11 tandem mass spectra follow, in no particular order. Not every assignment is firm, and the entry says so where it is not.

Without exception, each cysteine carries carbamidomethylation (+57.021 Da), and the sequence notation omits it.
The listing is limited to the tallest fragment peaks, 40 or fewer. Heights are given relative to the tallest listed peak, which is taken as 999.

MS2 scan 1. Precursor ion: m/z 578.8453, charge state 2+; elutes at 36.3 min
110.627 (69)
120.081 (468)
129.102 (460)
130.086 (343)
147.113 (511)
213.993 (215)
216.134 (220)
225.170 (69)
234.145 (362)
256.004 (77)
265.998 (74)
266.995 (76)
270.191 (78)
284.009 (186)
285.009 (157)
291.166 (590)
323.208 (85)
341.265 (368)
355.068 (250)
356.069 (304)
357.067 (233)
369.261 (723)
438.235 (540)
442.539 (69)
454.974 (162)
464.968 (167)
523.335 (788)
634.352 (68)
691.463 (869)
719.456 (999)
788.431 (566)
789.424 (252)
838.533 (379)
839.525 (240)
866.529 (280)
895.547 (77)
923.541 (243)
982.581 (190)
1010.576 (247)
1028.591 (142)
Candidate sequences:
1) RLVPGPVFGSK: 99%
Ions assigned: b_7 (719.456); a_7 (691.463); b_5 (523.335); b_3 (369.261); y_3 (291.166); y_8 (788.431); y_4 (438.235); y_1 (147.113); imm(F) (120.081); y_1-H2O (129.102); a_8 (838.533); a_3 (341.265); y_2 (234.145); y_1-NH3 (130.086); b_8 (866.529); b_10 (1010.576); b_9 (923.541); y_2-H2O (216.134); y_10-H2O (982.581); b_2 (270.191); a_9 (895.547); y_6 (634.352)

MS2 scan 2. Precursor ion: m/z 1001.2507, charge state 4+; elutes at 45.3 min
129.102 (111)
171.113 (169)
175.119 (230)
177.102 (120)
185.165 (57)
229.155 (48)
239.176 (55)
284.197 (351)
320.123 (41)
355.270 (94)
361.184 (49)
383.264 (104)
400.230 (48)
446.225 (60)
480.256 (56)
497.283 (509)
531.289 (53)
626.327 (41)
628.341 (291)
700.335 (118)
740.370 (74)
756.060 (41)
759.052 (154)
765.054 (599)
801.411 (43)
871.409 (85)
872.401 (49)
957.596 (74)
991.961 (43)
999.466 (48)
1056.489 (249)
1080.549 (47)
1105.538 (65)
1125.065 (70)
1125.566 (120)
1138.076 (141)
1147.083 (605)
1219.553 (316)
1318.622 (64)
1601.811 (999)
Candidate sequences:
1) (ac)-NDLYHEMIESGVINLKDATSKVALVYGQMNEPPGAR: 90%
Ions assigned: y_15 (1601.811); y_5 (497.283); internal VAL (284.197); y_11 (1219.553); y_10 (1056.489); y_1 (175.119); internal VA (171.113); internal VALV (383.264); y_8 (871.409); y_7 (740.370); y_12 (1318.622); y_5-NH3 (480.256); y_4 (400.230); y_9 (999.466); y_15²⁺ (801.411); y_6 (626.327)

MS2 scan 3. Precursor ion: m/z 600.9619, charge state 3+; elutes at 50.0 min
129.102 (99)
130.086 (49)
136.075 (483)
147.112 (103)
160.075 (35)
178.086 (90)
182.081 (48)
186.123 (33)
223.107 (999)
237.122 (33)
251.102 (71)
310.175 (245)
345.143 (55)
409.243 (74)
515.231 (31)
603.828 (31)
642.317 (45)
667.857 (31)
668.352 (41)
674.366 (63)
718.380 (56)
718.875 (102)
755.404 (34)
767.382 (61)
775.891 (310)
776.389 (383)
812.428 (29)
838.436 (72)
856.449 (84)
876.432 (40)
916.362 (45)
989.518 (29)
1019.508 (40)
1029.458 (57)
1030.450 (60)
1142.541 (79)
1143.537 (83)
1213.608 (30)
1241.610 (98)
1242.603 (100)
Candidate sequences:
1) SYN(deam)TQGRDNELLVYK: 75%
2) SYNTQ(deam)GRDNELLVYK: 20%
The site of the modification is ambiguous.
Ions assigned (best match): a_2 (223.107); imm(Y) (136.075); y_13²⁺ iso1 (776.389); y_13²⁺ (775.891); y_2 (310.175); y_1 (147.112); y_1-H2O (129.102); y_3 (409.243); b_2 (251.102); y_13-NH3²⁺ (767.382); y_12²⁺ (718.380); y_1-NH3 (130.086); y_11²⁺ iso1 (668.352); y_10²⁺ (603.828); y_11²⁺ (667.857)

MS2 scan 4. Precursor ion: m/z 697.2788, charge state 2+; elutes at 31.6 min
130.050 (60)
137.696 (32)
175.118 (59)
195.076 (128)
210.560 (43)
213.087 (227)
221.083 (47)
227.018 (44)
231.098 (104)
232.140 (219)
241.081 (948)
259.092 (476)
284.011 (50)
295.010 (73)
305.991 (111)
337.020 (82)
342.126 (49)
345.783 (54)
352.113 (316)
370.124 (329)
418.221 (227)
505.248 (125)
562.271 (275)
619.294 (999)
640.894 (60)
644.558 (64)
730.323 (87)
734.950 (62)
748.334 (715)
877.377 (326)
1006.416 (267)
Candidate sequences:
1) EEEEEEGGSWGR: 99%
Ions assigned: y_6 (619.294); b_2-H2O (241.081); y_7 (748.334); b_2 (259.092); b_3-H2O (370.124); y_8 (877.377); y_5 (562.271); y_9 (1006.416); y_3 (418.221); y_2 (232.140); y_4 (505.248); a_2 (231.098); y_7-H2O (730.323); y_1 (175.118)

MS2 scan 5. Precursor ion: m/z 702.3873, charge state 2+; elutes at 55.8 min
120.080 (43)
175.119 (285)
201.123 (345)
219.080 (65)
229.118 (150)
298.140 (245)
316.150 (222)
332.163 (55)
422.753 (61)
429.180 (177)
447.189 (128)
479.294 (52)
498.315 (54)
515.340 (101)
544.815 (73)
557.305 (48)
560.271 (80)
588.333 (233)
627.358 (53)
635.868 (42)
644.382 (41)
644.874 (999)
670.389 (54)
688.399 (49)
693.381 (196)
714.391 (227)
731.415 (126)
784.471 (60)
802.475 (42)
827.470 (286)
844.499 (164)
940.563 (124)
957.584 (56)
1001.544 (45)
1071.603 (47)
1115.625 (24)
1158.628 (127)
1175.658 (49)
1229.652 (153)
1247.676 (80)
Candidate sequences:
1) DISMILSEAIRR: 99%
Ions assigned: y_11²⁺ (644.874); a_2 (201.123); y_7-NH3 (827.470); y_1 (175.119); b_3-H2O (298.140); y_10²⁺ (588.333); y_6-NH3 (714.391); b_3 (316.150); precursor-H2O²⁺ (693.381); b_4-H2O (429.180); y_7 (844.499); b_11 (1229.652); b_2 (229.118); b_4 (447.189); y_10-NH3 (1158.628); y_6 (731.415); y_8-NH3 (940.563); y_4 (515.340); b_5 (560.271); y_9²⁺ (544.815); internal SM (219.080); y_7²⁺ (422.753); y_8 (957.584); internal ISM (332.163); y_4-NH3 (498.315); y_5-NH3 (627.358); y_8²⁺ (479.294); y_10 (1175.658); y_9-NH3 (1071.603); y_11-H2O²⁺ (635.868); y_5 (644.382)

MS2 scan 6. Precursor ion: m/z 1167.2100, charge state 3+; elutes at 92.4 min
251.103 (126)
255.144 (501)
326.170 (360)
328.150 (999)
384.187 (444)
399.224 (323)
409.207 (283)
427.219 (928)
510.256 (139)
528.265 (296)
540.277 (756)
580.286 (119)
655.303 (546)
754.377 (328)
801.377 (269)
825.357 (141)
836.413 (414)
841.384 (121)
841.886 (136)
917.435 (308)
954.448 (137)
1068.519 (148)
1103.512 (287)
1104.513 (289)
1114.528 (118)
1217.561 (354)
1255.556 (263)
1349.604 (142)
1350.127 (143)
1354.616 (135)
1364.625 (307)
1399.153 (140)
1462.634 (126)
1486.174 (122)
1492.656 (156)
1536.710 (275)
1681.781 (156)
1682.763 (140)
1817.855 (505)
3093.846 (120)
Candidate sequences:
1) TPEVTCVVVDVSHEDPEVQFKWYVDGVEVH with an M+1 precursor: 85%
2) TPEVTCVVVDVSHEDPEVQ(deam)FKWYVDGVEVH: 5%
The 1 Da shift has two readings: isotope or deamidation.
Ions assigned (best match): b_3 (328.150); b_4 (427.219); y_5 (540.277); y_6 (655.303); y_2 (255.144); y_3 (384.187); internal PEV (326.170); y_7 (754.377); a_4 (399.224); y_8 (917.435); b_23-NH3²⁺ (1364.625); b_5 (528.265); y_9 iso1 (1104.513); y_9 (1103.512); b_4-H2O (409.207); y_26²⁺ (1536.710); b_5-H2O (510.256)

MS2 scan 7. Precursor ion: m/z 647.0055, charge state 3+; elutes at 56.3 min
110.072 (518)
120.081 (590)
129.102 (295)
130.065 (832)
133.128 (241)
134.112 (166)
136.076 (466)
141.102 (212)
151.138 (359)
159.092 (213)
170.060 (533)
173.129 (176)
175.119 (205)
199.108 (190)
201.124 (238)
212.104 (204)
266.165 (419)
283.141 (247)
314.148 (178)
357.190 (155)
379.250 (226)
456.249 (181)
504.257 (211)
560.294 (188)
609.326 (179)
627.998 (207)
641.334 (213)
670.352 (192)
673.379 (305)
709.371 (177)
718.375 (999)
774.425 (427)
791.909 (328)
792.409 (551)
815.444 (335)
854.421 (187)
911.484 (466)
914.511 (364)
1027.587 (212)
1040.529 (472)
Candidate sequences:
1) LKN(deam)FPNAIEHTLQWAR: 80%
2) LKNFPNAIEHTLQWAR with an M+1 precursor: 10%
The 1 Da shift has two readings: isotope or deamidation.
Ions assigned (best match): y_12²⁺ (718.375); imm(F) (120.081); y_13²⁺ iso1 (792.409); imm(H) (110.072); y_8 (1040.529); y_7 (911.484); y_6 (774.425); y_13²⁺ (791.909); y_5 (673.379); internal PNA (283.141); imm(W) (159.092); precursor-NH3³⁺ (641.334); y_1 (175.119); internal PN (212.104); y_4 (560.294); y_7²⁺ (456.249); y_12-H2O²⁺ (709.371)

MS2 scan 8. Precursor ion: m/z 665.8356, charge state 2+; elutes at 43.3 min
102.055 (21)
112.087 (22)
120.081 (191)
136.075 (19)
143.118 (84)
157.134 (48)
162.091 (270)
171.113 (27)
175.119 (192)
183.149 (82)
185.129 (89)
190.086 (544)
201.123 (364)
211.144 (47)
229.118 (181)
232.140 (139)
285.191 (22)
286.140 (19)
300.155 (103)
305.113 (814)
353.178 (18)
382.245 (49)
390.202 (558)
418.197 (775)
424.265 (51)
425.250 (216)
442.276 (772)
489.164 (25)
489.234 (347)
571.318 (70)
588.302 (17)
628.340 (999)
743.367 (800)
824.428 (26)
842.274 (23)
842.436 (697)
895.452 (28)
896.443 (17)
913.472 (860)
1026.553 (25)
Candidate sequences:
1) (ac)-FDIAVDGEPLGR: 99%
Ions assigned: y_6 (628.340); y_9 (913.472); b_2 (305.113); y_7 (743.367); b_3 (418.197); y_4 (442.276); y_8 (842.436); a_3 (390.202); b_1 (190.086); internal DI-CO (201.123); b_4 (489.234); a_1 (162.091); y_4-NH3 (425.250); y_1 (175.119); imm(F) (120.081); internal DI (229.118); y_2 (232.140); internal DIA (300.155); internal IA (185.129); internal AV-CO (143.118); internal PL-CO (183.149); y_5 (571.318); y_4-H2O (424.265); internal IA-CO (157.134); internal PL (211.144); internal AV (171.113); y_8-H2O (824.428); y_10 (1026.553); imm(R-NH3) (112.087); imm(E) (102.055); internal AVD (286.140); y_9-NH3 (896.443); b_5 (588.302)

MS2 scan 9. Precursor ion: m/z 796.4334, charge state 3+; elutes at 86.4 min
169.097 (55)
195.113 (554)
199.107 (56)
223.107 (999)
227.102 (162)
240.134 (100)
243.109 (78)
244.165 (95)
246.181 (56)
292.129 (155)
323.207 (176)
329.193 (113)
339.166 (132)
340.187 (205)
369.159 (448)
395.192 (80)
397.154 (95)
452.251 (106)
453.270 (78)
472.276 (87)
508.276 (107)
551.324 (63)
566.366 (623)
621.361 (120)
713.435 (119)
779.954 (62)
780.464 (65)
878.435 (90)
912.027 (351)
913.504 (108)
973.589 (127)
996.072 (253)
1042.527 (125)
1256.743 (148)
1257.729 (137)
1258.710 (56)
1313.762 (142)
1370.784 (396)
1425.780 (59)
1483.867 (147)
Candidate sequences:
1) (ac)-PPCPAPELLGGPSVFLFPPKPK: 90%
Ions assigned: y_5 (566.366); internal PP (195.113); a_3 (369.159); y_13 (1370.784); y_17²⁺ (912.027); y_19²⁺ (996.072); internal PEL (340.187); internal PPK (323.207); internal PE (227.102); y_11 (1256.743); y_14 (1483.867); y_12 (1313.762); y_8 (973.589); internal PAPELL (621.361); y_6 (713.435); internal PAPEL (508.276); y_2 (244.165); b_3 (397.154); internal PAPE (395.192); internal PELL (453.270); internal PE-CO (199.107); internal PA (169.097)

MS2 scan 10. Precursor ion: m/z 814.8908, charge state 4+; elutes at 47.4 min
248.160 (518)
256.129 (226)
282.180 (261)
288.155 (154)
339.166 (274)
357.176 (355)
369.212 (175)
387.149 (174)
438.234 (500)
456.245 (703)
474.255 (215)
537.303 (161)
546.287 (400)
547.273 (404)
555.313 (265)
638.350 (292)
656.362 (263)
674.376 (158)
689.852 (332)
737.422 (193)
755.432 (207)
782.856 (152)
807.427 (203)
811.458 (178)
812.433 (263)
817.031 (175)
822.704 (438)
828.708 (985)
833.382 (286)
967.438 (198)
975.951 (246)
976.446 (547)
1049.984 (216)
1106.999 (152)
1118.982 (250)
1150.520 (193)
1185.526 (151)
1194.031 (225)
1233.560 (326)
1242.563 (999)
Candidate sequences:
1) SLSSVVTVPSSNFGTQTYTCNVDHKPSN(deam)TK: 90%
Ions assigned: y_22²⁺ (1242.563); y_22³⁺ (828.708); b_5-H2O (456.245); y_17²⁺ (976.446); y_2 (248.160); y_5 (547.273); b_4-H2O (357.176); y_22-H2O²⁺ (1233.560); y_14²⁺ (833.382); b_6-H2O (555.313); b_7-H2O (656.362); y_7 (812.433); y_21²⁺ (1194.031); y_18²⁺ (1049.984); b_5 (474.255); b_8-H2O (755.432); y_17-H2O²⁺ (967.438); y_20²⁺ (1150.520); b_7 (674.376); b_3 (288.155); y_19²⁺ (1106.999); y_13²⁺ (782.856); y_21-NH3²⁺ (1185.526)

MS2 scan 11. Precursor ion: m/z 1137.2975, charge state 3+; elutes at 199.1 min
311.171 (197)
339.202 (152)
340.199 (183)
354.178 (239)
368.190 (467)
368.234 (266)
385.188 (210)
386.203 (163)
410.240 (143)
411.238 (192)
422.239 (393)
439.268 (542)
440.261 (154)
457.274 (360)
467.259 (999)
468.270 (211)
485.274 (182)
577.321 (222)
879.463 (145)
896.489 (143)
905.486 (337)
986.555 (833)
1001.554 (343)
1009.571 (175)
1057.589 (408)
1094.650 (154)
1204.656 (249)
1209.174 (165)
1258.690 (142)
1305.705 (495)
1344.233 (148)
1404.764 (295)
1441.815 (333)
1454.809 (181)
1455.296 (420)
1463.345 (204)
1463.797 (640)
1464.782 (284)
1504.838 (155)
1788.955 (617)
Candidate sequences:
1) GGIGTVPVGRVETGVLKPGMVVTFAPVNVTTEVK with an M+1 precursor: 90%
Ions assigned: b_6-H2O (467.259); y_9 (986.555); y_17 (1788.955); y_12 (1305.705); b_5-H2O (368.190); y_10 (1057.589); a_6 (457.274); y_13 (1404.764); y_11 (1204.656); y_5 (577.321); internal PGMV (385.188); internal PVN (311.171); b_6 (485.274); b_5 (386.203); internal PVNV (410.240)

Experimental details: Species sampled: Homo sapiens. Fragmented by HCD.